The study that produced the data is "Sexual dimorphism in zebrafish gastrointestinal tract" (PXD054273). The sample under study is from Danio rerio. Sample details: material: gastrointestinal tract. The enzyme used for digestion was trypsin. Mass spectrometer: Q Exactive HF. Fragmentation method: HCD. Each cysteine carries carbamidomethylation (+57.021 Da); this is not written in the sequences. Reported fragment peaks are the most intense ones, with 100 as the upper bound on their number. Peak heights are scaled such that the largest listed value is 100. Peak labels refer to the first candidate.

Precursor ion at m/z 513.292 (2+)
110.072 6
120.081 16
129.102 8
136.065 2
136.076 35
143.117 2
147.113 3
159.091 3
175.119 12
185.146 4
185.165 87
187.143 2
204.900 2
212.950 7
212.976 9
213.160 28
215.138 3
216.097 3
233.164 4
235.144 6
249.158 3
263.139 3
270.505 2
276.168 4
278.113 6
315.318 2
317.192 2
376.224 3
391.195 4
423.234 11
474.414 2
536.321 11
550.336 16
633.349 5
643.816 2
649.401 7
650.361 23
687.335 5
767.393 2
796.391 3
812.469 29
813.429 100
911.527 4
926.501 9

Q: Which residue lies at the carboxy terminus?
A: R (arginine).

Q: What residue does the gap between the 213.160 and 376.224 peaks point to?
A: Gap 163.064: tyrosine (Y), residue mass 163.063.

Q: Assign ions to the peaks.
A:
175.12 → y1
276.17 → y2
423.23 → y3
536.32 → y4
650.36 → y5
813.43 → y6
213.16 → b2
376.22 → b3
185.17 → a2
278.11 → YN internal
120.08 → immonium F
136.08 → immonium Y

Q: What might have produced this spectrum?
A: VIYNLFTR
Confidence: very high, 99%

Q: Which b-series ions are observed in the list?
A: b2 and b3.

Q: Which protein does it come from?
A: Actopaxin (parvaa, Q6DRM4), residues 360 to 367.